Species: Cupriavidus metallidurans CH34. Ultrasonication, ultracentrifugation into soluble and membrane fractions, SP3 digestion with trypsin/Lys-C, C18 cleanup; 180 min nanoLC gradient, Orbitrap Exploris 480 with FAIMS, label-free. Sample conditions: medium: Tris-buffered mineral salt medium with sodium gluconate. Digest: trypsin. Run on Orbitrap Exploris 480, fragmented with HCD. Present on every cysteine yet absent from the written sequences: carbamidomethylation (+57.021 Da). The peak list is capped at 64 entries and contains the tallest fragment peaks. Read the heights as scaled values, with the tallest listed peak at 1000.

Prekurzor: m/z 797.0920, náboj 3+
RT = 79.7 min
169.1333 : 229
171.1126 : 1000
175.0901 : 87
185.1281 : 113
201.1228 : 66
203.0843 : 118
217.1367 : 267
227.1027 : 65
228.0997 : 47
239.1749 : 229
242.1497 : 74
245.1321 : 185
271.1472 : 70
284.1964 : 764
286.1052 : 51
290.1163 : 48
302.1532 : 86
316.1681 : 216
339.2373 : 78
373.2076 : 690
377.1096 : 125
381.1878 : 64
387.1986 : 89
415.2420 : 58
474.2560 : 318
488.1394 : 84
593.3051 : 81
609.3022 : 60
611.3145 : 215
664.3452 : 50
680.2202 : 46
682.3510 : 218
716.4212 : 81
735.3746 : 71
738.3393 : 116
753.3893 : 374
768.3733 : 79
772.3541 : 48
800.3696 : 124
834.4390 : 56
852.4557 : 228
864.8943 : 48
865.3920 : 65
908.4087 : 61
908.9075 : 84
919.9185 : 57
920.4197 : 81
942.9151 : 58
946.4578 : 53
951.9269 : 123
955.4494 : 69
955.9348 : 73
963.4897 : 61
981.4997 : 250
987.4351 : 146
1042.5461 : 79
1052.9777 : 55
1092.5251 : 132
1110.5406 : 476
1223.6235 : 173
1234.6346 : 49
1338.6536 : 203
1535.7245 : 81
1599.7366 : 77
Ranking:
#1 ILSHPATVVGSDGLPNDPLPHPR: 60%
Measured neutral mass: 2388.254 Da
Peak assignments: 716.4212 -> y(6); 1042.5461 -> y(9) +PND; 664.3452 -> y(12)^2 +DGL; 1234.6346 -> b(13); 245.1321 -> y(4)-17^2
Probable co-eluting peptide: VALMASSEGGM[+15.9949]DIEEVAAHTPEK, 3+, precursor 796.71. Ions: 171.1126 -> b(2); 284.1964 -> b(3); 373.2076 -> y(3); 474.2560 -> y(4); 611.3145 -> y(5); 682.3510 -> y(6); 753.3893 -> y(7); 852.4557 -> y(8); 981.4997 -> y(9); 1110.5406 -> y(10); 1223.6235 -> y(11); 1338.6536 -> y(12); 1599.7366 -> y(15)